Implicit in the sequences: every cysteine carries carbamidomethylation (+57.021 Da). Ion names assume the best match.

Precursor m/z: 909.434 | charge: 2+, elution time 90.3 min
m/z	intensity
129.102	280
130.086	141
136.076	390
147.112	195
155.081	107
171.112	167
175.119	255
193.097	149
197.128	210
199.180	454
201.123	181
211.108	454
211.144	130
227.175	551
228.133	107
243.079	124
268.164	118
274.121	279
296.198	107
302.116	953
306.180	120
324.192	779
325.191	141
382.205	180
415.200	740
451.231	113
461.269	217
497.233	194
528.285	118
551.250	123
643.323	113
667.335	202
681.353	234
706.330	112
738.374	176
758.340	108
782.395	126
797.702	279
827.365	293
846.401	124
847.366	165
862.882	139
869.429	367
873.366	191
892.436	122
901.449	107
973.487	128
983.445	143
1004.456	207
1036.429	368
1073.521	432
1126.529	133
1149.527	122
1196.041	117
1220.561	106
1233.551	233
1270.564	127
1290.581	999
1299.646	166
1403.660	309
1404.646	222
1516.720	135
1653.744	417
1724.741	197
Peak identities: y13 = 1290.581; b2 = 302.116; b3 = 415.200; int. LI = 227.175; int. LI-28 = 199.180; y11 = 1073.521; b16-18 = 1653.744; imm(Y) = 136.076; y9 = 869.429; y14 = 1403.660; y1-18 = 129.102; a2 = 274.121; y7 = 681.353; y12 = 1233.551; y5 = 461.269; y1 = 147.112; int. IG = 171.112; y1-17 = 130.086; y15 = 1516.720; y8 = 782.395; b4 = 528.285
Putative peptide: (+42.01)-VCLIGCGFSTGYGSAVK - probable
Modifications: acetylation on the N-terminus
Share of listed intensity explained: 50%
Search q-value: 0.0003
Source protein: Alcohol dehydrogenase 1 (Adh1, P00329)
Position in protein: 170-186

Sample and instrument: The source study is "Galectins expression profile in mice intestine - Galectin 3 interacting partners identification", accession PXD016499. The origin of the sample is Mus musculus. Sample conditions: strain: C57BL/6; material: jejunum enterocytes. Protein digestion was performed with trypsin. Spectra were acquired by HCD fragmentation.